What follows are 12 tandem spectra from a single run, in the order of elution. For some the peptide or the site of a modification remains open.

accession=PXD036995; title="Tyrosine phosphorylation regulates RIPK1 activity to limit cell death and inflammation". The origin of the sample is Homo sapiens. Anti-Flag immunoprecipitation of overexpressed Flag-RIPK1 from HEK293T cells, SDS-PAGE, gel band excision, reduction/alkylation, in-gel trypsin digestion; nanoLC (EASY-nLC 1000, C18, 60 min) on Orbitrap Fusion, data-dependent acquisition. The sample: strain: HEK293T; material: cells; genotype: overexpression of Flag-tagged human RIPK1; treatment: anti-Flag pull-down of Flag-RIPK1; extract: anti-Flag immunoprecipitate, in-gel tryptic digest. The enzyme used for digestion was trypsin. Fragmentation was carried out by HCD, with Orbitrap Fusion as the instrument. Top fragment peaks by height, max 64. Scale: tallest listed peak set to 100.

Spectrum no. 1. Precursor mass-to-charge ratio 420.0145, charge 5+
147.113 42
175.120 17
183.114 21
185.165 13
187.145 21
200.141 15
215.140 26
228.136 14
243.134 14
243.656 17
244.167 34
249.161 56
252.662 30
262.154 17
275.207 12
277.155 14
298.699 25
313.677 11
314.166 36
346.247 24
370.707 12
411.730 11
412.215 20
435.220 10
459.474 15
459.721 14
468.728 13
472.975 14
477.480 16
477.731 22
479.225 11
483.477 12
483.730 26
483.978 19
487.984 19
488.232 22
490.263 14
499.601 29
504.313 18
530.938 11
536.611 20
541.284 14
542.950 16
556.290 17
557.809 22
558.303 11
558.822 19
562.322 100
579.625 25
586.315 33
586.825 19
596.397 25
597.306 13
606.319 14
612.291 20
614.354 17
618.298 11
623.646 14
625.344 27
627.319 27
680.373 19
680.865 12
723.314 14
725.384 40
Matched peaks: y1 +K at 147.113, y2 +K at 275.207, y3 +A at 346.247, y5 +GT at 504.313, y5^2 at 252.662, y10^2 at 558.822, y12^2 +NE at 680.373, y13^3 +H at 499.601, y16^3 +NEE at 623.646, b2 +LN at 228.136, y5-H2O^2 at 243.656, a2 at 200.141
Match: LNNEEHNELREVDGTAKK (good, 90%)
Precursor mass error: +3.2 ppm
Explained intensity: 19%

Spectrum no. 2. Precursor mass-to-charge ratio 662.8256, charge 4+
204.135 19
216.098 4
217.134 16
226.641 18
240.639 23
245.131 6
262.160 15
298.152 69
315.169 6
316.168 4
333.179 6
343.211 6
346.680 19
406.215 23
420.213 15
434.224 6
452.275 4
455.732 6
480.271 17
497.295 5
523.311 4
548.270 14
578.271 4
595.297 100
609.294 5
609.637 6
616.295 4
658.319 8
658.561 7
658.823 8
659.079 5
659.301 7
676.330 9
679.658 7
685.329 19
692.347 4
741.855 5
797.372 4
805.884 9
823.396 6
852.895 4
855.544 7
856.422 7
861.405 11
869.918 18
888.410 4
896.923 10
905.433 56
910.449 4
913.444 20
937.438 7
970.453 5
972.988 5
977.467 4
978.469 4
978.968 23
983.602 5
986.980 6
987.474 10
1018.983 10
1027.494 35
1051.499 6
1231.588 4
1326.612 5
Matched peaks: y2 +GK at 204.135, y3 +E at 333.179, y4 +T at 434.224, y5 +N at 548.270, y6 +Q at 676.330, y7 +F at 823.396, y8 +N at 937.438, y11 +PYE at 1326.612, y12^2 +R at 741.855, y13^2 +Q at 805.884, y14^2 +Q at 869.918, y15^2 +A at 905.433, y16^2 +F at 978.968, y17^2 +P at 1027.494, y17^3 at 685.329, b3 +RVS at 343.211, b4 +H at 480.271, b4^2 at 240.639, b5 +D at 595.297, b5^2 at 298.152, b6 +P at 692.347, b6^2 at 346.680, b7^2 +F at 420.213, b8 +A at 910.449, b8^2 at 455.732, b14^2 at 856.422, b15^2 +N at 913.444, b15^3 at 609.294, b16^2 +F at 986.980, b16^3 at 658.319, y3-H2O at 315.169, y6-NH3 at 659.301, y13-NH3^2 at 797.372, y14-NH3^2 at 861.405, y15-NH3^2 at 896.923, y16-NH3^2 at 970.453, y17-NH3^2 at 1018.983, b5-NH3 at 578.271, b16-NH3^2 at 978.469, a4 at 452.275, p-NH3^4 at 658.561, NT internal at 216.098, PF-CO internal at 217.134, PF internal at 245.131, PFA internal at 316.168, b16^2 13C at 987.474
Match: RVSHDPFAQQRPYENFQNTEGK (firm, 99%)
Precursor mass error: +7.7 ppm
Explained intensity: 83%

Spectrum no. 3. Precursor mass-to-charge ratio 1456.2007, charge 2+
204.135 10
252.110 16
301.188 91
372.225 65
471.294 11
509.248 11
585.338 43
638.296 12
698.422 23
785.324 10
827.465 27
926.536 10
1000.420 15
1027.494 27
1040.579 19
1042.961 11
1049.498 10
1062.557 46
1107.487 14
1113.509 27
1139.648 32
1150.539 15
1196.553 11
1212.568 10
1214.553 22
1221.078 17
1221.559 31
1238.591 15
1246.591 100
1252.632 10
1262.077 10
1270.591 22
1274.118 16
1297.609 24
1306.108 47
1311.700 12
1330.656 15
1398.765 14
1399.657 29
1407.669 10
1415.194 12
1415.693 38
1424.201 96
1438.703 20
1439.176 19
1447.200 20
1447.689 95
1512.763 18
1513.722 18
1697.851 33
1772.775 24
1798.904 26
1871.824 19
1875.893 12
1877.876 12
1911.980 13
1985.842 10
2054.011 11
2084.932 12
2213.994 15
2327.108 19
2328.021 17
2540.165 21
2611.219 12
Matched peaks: y2 +GK at 204.135, y3 +P at 301.188, y4 +A at 372.225, y5 +V at 471.294, y6 +N at 585.338, y7 +I at 698.422, y8 +E at 827.465, y9 +V at 926.536, y10 +N at 1040.579, y11 +V at 1139.648, y13 +GD at 1311.700, y15 +NS at 1512.763, y17 +GQ at 1697.851, y18 +T at 1798.904, y19 +L at 1911.980, y25^2 at 1330.656, b2 +NH at 252.110, b4 +KE at 509.248, b5 +E at 638.296, b6 +M(ox) at 785.324, b8 +SQ at 1000.420, b9 +L at 1113.509, b10 +T at 1214.553, b16 at 1772.775, b17 +V at 1871.824, b19 +NV at 2084.932, b19^2 at 1042.961, b20 +E at 2213.994, b20^2 at 1107.487, b23 +INV at 2540.165, b23^2 at 1270.591, b24 +A at 2611.219, b24^2 at 1306.108, b9-CH4SO at 1049.498, b10-H2O at 1196.553, b23-NH3^2 at 1262.077, b24-NH3^2 at 1297.609, p-CH4SO^2 at 1424.201, p-H2O^2 at 1447.200, p-NH3^2 at 1447.689
Match: NHKEEM(ox)SQLTGQNSGDVNVEINVAPGK (firm, 99%)
Precursor mass error: +3.1 ppm
Explained intensity: 66%

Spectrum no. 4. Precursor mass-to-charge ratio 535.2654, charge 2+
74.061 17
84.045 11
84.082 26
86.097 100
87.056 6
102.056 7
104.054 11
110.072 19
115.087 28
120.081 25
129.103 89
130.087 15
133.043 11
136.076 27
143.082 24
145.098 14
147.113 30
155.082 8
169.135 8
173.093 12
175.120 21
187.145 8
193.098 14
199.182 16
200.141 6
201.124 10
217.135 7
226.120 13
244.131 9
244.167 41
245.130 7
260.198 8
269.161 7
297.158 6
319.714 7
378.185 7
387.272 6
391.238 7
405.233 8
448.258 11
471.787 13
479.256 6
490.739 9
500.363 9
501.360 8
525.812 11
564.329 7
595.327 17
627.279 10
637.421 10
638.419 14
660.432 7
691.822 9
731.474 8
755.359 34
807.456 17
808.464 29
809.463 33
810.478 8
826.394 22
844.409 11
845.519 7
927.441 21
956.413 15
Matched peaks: y1 +K at 147.113, y2 +P at 244.167, y3 +F at 391.238, y4 +G at 448.258, y5 +F at 595.327, y6 +C(cam) at 755.359, y6^2 at 378.185, y7 +A at 826.394, y8 +T at 927.441, b2 +AA at 143.082, b3 +T at 244.131, y1-H2O at 129.103, y1-NH3 at 130.087, y9-H2O^2 at 490.739, b3-H2O at 226.120, b4-H2O at 297.158, a2 at 115.087, imm(T) at 74.061, imm(K-NH3) at 84.082, imm(F) at 120.081, imm(C(cam)) at 133.043
Match: AATAC(cam)FGFPK (firm, 99%)
Precursor mass error: +9.3 ppm
Explained intensity: 45%

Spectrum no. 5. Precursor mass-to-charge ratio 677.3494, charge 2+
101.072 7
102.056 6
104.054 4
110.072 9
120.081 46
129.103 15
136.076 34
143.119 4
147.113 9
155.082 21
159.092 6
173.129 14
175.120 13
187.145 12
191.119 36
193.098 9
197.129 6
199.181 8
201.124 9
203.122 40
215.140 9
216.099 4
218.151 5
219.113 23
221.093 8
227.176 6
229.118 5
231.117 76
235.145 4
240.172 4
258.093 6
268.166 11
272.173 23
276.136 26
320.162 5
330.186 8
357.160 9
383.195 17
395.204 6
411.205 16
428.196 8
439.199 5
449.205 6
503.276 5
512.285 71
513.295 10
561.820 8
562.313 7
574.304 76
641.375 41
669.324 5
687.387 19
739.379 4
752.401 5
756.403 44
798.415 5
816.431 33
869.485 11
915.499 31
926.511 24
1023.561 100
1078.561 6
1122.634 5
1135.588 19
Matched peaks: y1 +K at 147.113, y2 +A at 218.151, y5 +PC(cam)V at 574.304, y6 +I at 687.387, y7 +E at 816.431, y8 +V at 915.499, y9 +Y at 1078.561, y10 +G at 1135.588, b2 +AF at 219.113, b3 +G at 276.136, b4 +Y at 439.199, y1-H2O at 129.103, y2-NH3 at 201.124, y7-H2O at 798.415, a2 at 191.119, a4 at 411.205, GYV internal at 320.162, PC(cam)V internal at 357.160, PC(cam)VA internal at 428.196, GYVE internal at 449.205, imm(E) at 102.056, imm(F) at 120.081, imm(Y) at 136.076
Match: AFGYVEIPC(cam)VAK (firm, 99%)
Precursor mass error: +3.2 ppm
Explained intensity: 40%
Likely co-fragmented peptide: MVVPGLDGAQIPR (2+), giving y1 at 175.120, b2 at 231.117, y2 at 272.173, b3 at 330.186, y6 at 641.375, y7 at 756.403, y8 at 869.485, y9 at 926.511, y10 at 1023.561, y11 at 1122.634

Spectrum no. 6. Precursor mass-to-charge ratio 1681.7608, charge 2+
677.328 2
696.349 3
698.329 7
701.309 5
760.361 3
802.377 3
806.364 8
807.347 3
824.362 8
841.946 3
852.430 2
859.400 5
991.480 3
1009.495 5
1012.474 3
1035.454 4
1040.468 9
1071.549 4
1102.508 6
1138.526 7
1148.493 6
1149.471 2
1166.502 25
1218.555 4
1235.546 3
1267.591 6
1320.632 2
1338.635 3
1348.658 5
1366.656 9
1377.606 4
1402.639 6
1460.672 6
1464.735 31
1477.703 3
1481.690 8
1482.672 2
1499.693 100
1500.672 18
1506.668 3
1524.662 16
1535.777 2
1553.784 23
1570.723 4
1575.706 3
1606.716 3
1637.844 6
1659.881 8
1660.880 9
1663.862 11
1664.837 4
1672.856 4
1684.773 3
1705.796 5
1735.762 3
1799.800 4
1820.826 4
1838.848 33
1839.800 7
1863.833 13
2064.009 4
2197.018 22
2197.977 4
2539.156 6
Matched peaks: y7 at 802.377, y8 +G at 859.400, y13 at 1218.555, y15 +PS at 1402.639, y16 +P at 1499.693, y17 +A at 1570.723, y19 +GG at 1684.773, y21 +PG at 1838.848, y25 at 2197.018, y29 at 2539.156, b7 at 677.328, b8 +M(ox) at 824.362, b11 +PGG at 1035.454, b12 +M at 1166.502, b15 +PGG at 1377.606, b16 +F at 1524.662, b19 +PGG at 1735.762, b21 +GA at 1863.833, y16-H2O at 1481.690, y21-H2O at 1820.826, b8-CH4SO at 760.361, b8-H2O at 806.364, b8-NH3 at 807.347, b12-CH4SO at 1102.508, b12-H2O at 1148.493, b12-NH3 at 1149.471, b16-CH4SO at 1460.672, b16-H2O at 1506.668
Match: LYQSAGGM(ox)PGGMPGGFPGGGAPPSGGASSGPTIEEVD (good, 90%)
Precursor mass error: +6.0 ppm
Explained intensity: 57%

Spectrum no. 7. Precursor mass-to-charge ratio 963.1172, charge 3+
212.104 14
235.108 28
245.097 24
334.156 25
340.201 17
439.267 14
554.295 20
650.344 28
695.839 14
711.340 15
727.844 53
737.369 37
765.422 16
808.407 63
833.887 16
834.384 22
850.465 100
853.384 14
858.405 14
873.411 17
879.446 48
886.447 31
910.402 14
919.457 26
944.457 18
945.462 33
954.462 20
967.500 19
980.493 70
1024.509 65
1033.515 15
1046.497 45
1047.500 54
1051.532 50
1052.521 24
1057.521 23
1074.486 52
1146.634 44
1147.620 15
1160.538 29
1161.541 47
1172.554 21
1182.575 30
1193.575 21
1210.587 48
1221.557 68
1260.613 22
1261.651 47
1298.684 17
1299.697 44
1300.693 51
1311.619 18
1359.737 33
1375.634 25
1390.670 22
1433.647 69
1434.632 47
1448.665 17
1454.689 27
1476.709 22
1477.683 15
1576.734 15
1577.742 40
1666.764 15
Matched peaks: y6 at 765.422, y8 +SD at 967.500, y9 +G at 1024.509, y10 +W at 1210.587, y12 +PM(ox) at 1454.689, y12^2 at 727.844, y14 +PD at 1666.764, y14^2 at 833.887, b6 at 711.340, b7 +F at 858.405, b9 +SE at 1074.486, b10 +F at 1221.557, b12 +PD at 1433.647, y10-NH3 at 1193.575, y12-CH4SO^2 at 695.839, a9 at 1046.497, y14^2 13C at 834.384, a9 13C at 1047.500
Match: NDRPVEFSEFPDPM(ox)WGSDYVQLSR (good, 90%)
Precursor mass error: +13.1 ppm
Explained intensity: 31%

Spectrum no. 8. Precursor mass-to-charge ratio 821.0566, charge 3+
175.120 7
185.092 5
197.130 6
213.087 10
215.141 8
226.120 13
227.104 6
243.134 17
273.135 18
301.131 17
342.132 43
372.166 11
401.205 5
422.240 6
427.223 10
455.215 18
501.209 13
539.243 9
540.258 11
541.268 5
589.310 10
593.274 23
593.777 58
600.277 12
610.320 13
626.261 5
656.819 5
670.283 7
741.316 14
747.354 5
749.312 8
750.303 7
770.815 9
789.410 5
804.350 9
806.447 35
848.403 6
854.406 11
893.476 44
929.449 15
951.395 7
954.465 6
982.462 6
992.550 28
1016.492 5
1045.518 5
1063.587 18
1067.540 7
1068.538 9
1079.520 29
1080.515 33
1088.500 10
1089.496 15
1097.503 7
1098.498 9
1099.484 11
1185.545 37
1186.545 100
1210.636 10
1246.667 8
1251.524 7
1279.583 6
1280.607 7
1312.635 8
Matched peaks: y3 +FQK at 422.240, y5 +ST at 610.320, y7 +PV at 806.447, y8 +S at 893.476, y9 +V at 992.550, y10 +A at 1063.587, y11 +F at 1210.636, y19^2 at 1045.518, b2 +NW at 301.131, b3 +A at 372.166, b4 +E at 501.209, b5 +V at 600.277, b6 +F at 747.354, b11 at 1251.524, y7-NH3 at 789.410, a2 at 273.135
Match: NWAEVFGEGNM(ox)FAVSPVSTFQK (firm, 99%)
Precursor mass error: +2.4 ppm
Explained intensity: 27%

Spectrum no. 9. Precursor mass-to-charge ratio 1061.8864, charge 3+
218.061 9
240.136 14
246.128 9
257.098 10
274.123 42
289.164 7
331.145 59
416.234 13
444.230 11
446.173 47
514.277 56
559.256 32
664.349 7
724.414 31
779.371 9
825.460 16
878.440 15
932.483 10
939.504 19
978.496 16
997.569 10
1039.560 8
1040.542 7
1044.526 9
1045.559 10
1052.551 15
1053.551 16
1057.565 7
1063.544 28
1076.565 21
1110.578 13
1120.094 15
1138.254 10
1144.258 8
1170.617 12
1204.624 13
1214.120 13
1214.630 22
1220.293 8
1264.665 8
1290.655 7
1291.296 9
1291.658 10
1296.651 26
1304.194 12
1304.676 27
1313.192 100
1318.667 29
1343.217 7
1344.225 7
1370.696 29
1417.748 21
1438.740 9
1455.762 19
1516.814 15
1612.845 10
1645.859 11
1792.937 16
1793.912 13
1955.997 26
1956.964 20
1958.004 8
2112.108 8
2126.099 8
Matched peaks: y3 +GGR at 289.164, y5 +PQ at 514.277, y7 +PI at 724.414, y8 +T at 825.460, y9 +N at 939.504, y10 +H at 1076.565, y11 +Q at 1204.624, y12 +N at 1318.667, y13 +V at 1417.748, y14 +V at 1516.814, y15 +E at 1645.859, y16 +F at 1792.937, y17 +Y at 1955.997, y17^2 at 978.496, y19 +GI at 2126.099, y19^2 at 1063.544, y20^2 +L at 1120.094, y21^2 +T at 1170.617, y22^2 +S at 1214.120, y23^2 +T at 1264.665, y24^2 +P at 1313.192, y25^2 +D at 1370.696, y27^2 +GL at 1455.762, b2 +IC(cam) at 274.123, b3 +G at 331.145, b4 +L at 444.230, b5 +D at 559.256, y24-H2O^2 at 1304.194, y24-NH3^2 at 1304.676, a2 at 246.128, a4 at 416.234, C(cam)G internal at 218.061, C(cam)GLD internal at 446.173, y22^2 13C at 1214.630
Match: IC(cam)GLDPTSTLGIYFEVVNQHNTPIPQGGR (good, 90%)
Precursor mass error: +17.4 ppm
Explained intensity: 72%

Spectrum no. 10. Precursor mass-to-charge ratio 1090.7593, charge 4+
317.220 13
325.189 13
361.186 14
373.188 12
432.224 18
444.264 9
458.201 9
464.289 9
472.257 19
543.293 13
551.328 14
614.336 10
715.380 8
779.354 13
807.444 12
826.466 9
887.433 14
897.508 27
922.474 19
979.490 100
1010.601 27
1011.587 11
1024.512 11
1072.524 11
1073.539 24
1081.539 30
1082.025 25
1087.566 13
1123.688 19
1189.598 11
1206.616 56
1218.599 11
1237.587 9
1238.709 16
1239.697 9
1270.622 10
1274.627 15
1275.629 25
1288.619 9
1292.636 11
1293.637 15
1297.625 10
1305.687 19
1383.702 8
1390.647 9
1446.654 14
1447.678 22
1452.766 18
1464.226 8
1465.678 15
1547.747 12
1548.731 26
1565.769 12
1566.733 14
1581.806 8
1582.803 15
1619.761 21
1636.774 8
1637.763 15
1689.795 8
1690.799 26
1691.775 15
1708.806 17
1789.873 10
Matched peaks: y3 +GIK at 317.220, y4 +F at 464.289, y5 +S at 551.328, y7 +QQ at 807.444, y8 +D at 922.474, y9 +G at 979.490, y11 +NL at 1206.616, y12 +V at 1305.687, y13 +F at 1452.766, y14 +E at 1581.806, b8 at 826.466, b9 +A at 897.508, b10 +L at 1010.601, b11 +L at 1123.688, b12 +D at 1238.709, y11-NH3 at 1189.598, y14 13C at 1582.803
Match: TASIKPEVALLDTQDM(ox)ENMSDDDGWEFVNLGDQQSFGIK (tentative, 50%); TASIKPEVALLDTQDMENM(ox)SDDDGWEFVNLGDQQSFGIK (tentative, 40%)
Localization is not certain.

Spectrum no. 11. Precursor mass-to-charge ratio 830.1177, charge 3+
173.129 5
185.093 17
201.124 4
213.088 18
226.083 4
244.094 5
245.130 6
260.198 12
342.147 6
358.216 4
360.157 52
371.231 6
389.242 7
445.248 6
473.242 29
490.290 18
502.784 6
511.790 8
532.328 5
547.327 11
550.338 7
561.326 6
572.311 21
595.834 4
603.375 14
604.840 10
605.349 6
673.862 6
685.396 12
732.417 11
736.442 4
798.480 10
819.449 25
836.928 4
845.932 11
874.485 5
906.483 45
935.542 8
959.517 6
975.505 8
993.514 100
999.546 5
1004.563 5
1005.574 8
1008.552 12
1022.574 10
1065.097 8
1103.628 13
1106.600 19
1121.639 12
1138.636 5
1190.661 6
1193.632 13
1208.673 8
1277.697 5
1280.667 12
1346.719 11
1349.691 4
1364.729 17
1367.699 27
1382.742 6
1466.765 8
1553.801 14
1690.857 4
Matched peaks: y2 +LK at 260.198, y3 +E at 389.242, y4 +T at 490.290, y5 +L at 603.375, y6 +E at 732.417, y7 +S at 819.449, y8 +S at 906.483, y9 +S at 993.514, y10 +L at 1106.600, y11 +S at 1193.632, y12 +S at 1280.667, y13 +S at 1367.699, y14 +V at 1466.765, y15 +S at 1553.801, y16 +H at 1690.857, y16^2 at 845.932, y19^2 +VLL at 1008.552, y20^2 +L at 1065.097, y21^2 +F at 1138.636, b2 +DP at 213.088, b3 +F at 360.157, b4 +L at 473.242, b5 +V at 572.311, b6 +L at 685.396, b7 +L at 798.480, b8 +H at 935.542, b9 +S at 1022.574, b9^2 at 511.790, b10 +V at 1121.639, b10^2 at 561.326, b11 +S at 1208.673, b11^2 at 604.840, b13 +SS at 1382.742, y3-H2O at 371.231, y9-H2O at 975.505, y13-H2O at 1349.691, y16-H2O^2 at 836.928, y19-H2O^2 at 999.546, b3-H2O at 342.147, b9-H2O at 1004.563, b9-H2O^2 at 502.784, b10-H2O at 1103.628, b11-H2O at 1190.661, b11-H2O^2 at 595.834, b12-H2O at 1277.697, b13-H2O at 1364.729, a2 at 185.093, a4 at 445.248, SL-CO internal at 173.129, SL internal at 201.124, PF internal at 245.130, PFL internal at 358.216
Match: DPFLVLLHSVSSSLSSSELTELK (firm, 99%)
Precursor mass error: +8.2 ppm
Explained intensity: 90%

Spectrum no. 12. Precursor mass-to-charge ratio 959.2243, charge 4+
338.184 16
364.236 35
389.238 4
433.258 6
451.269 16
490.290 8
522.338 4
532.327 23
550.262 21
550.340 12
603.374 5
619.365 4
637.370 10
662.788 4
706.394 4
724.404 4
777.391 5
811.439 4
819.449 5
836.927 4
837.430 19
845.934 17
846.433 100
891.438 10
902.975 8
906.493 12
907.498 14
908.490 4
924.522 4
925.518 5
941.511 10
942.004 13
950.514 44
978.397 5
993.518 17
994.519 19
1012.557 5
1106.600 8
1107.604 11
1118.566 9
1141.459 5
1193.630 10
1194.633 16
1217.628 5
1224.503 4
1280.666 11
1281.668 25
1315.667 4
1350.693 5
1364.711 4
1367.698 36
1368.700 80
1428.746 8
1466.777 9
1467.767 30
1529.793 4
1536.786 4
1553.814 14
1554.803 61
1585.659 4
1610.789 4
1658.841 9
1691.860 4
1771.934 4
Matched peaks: y2 +YR at 338.184, y4 +PD at 550.262, y6 +NI at 777.391, y7 +N at 891.438, y9 +NL at 1118.566, y10 +V at 1217.628, y11 +F at 1364.711, y25^2 at 1428.746, b9 at 978.397, b10 +Y at 1141.459, b14 at 1585.659, b11-H2O at 1224.503
Match: AGPSM(ox)QQDFYTVEDLATQLLSSAFVNLNNIPDYR (good, 90%)
Precursor mass error: +11.1 ppm
Explained intensity: 11%